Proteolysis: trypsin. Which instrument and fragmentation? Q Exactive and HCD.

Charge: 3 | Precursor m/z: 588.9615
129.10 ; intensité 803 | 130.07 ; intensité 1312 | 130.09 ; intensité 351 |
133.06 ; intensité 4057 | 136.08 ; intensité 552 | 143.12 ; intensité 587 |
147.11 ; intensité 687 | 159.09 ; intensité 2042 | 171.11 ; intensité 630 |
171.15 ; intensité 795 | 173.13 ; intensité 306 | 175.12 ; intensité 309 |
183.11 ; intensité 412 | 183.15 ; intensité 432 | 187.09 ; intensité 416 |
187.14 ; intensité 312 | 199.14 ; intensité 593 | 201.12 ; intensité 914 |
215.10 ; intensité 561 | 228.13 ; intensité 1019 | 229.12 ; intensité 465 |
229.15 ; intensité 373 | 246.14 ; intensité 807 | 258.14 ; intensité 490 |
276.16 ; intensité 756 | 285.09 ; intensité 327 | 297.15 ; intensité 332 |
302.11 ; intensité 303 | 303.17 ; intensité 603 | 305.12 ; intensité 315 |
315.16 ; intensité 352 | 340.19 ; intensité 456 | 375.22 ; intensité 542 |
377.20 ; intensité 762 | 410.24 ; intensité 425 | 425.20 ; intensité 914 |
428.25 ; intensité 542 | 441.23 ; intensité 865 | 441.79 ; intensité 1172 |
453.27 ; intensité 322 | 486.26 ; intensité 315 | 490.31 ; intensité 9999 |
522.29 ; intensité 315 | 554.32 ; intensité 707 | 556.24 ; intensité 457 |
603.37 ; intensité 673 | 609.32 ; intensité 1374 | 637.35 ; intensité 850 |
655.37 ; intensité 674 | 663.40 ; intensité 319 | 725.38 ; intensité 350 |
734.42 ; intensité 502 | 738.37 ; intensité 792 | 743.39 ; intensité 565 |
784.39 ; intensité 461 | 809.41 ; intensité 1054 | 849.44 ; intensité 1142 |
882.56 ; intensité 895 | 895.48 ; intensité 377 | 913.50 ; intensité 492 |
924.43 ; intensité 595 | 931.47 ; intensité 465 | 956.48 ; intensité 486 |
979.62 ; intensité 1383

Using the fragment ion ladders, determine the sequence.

For the precursor at m/z 588.9615 in charge state 3+, the neutral mass is 1763.863 Da.

y ladder (C-terminus first), start = water + proton (19.018):
y1 147.11: +128.09 = K
y2 276.16: +129.05 = E
y3 375.22: +99.06 = V
y4 522.29: +147.07 = F
y5 609.32: +87.03 = S
y6 738.37: +129.05 = E
y7 809.41: +71.04 = A
y8 924.43: +115.02 = D
From: last y ion; to: whole peptide (MH+); difference: 840.44 = a gap that this step does not resolve

b ions read from the N-terminal end; the starting point is a proton (1.007):
b(n) 441.23: +440.22 = a gap that this step does not resolve
b(n) 554.32: +113.09 = L/I
b(n) 655.37: +101.05 = T
b(n) 956.48: +301.11 = maybe D + W; order not shown

Between the cleavages of b 655.37 and y 924.43, by the precursor mass: 186.08 = W

Together the steps give [gap 440.22]LTWDAESFVEK, with each open stretch written as its mass. Mass does not tell L from I, so L stands for either.

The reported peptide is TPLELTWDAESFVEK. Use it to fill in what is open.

TPLE accounts for the 440.22 gap (calc. 440.227).
The whole peptide comes to 1763.862 Da, against 1763.863 measured.

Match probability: 0.99
Peaks accounted for: Imm-W = 159.09 | y5 = 609.32 | y7 = 809.41 | b4 = 441.23 | b6-H2O = 637.35 | y1-H2O = 129.10 | y6 = 738.37 | y2 = 276.16 | b5 = 554.32 | y1 = 147.11 | b6 = 655.37 | a2 = 171.11 | y8 = 924.43 | y3 = 375.22 | y2-H2O = 258.14 | b8 = 956.48 | int. PLE = 340.19 | y1-NH3 = 130.09 | y4 = 522.29